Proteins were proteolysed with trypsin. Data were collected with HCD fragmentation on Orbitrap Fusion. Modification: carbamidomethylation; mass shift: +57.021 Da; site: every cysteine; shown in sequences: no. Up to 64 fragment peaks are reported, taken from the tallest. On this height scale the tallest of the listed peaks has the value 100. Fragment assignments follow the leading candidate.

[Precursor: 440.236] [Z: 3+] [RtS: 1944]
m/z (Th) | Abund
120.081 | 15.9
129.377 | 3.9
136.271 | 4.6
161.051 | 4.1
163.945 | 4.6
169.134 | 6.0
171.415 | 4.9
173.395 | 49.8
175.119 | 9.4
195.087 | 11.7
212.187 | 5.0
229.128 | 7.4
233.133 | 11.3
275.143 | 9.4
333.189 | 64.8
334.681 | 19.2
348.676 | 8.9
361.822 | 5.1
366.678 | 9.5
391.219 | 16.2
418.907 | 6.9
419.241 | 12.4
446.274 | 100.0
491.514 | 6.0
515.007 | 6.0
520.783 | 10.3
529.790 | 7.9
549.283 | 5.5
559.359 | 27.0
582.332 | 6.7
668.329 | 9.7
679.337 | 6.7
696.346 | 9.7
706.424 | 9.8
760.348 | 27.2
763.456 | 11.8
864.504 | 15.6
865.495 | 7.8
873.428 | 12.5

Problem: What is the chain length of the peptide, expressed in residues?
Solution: Residue count: 12.

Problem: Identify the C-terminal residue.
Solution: R, arginine.

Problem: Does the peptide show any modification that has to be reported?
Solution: Yes. The peptide carries the following: oxidation on M1.

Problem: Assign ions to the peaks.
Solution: Imm-F at 120.081, y1 at 175.119, int GH at 195.087, y2-NH3 at 229.128, a2 at 233.133, y3 at 333.189, parent-CH4SO+++ at 418.907, y4 at 446.274, y10-H2O++ at 520.783, y10++ at 529.790, b6-CH4SO at 549.283, y5 at 559.359, b7-CH4SO at 696.346, y6 at 706.424, b7 at 760.348, y7 at 763.456, y8 at 864.504, b8 at 873.428

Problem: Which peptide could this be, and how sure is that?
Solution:
#1 M[Oxidation]IGHTGFIISAR	99%

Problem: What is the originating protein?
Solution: tRNA (adenine(58)-N(1))-methyltransferase TrmI (trmI, A0A0D8FX65), residues 245 to 256.

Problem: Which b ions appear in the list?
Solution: b7 and b8.